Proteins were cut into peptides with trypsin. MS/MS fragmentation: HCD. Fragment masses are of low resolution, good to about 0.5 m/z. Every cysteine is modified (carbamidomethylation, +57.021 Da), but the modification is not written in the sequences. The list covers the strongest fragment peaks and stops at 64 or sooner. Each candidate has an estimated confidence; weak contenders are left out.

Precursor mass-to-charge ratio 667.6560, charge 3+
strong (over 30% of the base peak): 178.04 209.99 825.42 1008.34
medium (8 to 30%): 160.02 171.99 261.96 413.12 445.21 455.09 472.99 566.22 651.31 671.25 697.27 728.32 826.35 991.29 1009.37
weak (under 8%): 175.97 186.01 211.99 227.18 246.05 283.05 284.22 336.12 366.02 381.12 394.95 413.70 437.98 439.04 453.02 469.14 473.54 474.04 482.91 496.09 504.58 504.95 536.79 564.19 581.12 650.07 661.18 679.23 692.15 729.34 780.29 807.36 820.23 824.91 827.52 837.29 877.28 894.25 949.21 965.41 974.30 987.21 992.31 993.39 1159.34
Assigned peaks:
b1: 171.99
b2-NH3: 283.05
y6^2: 336.12
y8^2: 413.12
y4: 445.21
y6: 671.25
y7: 728.32
y7 iso1: 729.34
b6: 780.29
y8: 825.42
y8 iso1: 826.35
b7-NH3: 877.28
b7: 894.25
b8-NH3: 991.29
b8-NH3 iso1: 992.31
y10: 993.39
b8: 1008.34
b8 iso1: 1009.37
Proposed sequence: [+43.0058]-QQQQSHNNPAPGPEGQLK
Certainty: fairly high, 90%
Molecular formula: C82H129N29O30; Calculated monoisotopic mass: 1999.9460 Da; Backbone bonds with an ion: 8 of 17; Neutral mass: 1999.946 Da